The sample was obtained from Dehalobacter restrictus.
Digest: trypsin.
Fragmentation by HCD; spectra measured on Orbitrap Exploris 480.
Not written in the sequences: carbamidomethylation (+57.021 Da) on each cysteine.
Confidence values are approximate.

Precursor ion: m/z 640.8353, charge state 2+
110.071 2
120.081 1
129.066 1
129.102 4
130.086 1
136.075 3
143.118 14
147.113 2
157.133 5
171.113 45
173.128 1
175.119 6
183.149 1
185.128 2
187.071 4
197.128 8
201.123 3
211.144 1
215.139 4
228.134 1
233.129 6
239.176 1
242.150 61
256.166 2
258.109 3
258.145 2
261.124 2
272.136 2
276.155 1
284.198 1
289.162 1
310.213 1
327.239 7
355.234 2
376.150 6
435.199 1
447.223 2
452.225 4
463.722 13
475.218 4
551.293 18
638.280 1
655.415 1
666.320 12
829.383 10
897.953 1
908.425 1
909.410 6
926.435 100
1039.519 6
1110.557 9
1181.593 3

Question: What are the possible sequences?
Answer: VAALPYDVYNR (confidence 99%)

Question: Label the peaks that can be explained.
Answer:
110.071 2 ?
120.081 1 ?
129.066 1 ?
129.102 4 ?
130.086 1 ?
136.075 3 imm(Y)
143.118 14 a2+
147.113 2 ?
157.133 5 int. AL-CO
171.113 45 b2+
173.128 1 ?
175.119 6 y1+
183.149 1 int. LP-CO
185.128 2 int. AL
187.071 4 ?
197.128 8 ?
201.123 3 ?
211.144 1 int. LP
215.139 4 ?
228.134 1 ?
233.129 6 int. PY-CO
239.176 1 ?
242.150 61 b3+
256.166 2 int. AAL
258.109 3 ?
258.145 2 ?
261.124 2 int. PY
272.136 2 y2-NH3+
276.155 1 ?
284.198 1 ?
289.162 1 y2+
310.213 1 ?
327.239 7 a4+
355.234 2 b4+
376.150 6 int. PYD
435.199 1 y3-NH3+
447.223 2 ?
452.225 4 y3+
463.722 13 y7++
475.218 4 int. PYDV
551.293 18 y4+
638.280 1 int. PYDVY
655.415 1 ?
666.320 12 y5+
829.383 10 y6+
897.953 1 ?
908.425 1 y7-H2O+
909.410 6 y7-NH3+
926.435 100 y7+
1039.519 6 y8+
1110.557 9 y9+
1181.593 3 y10+

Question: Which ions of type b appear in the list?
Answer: b2, b3 and b4.

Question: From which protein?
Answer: DUF1015 family protein (GQ588_01345, A0A857DFU2), residues 20 to 30.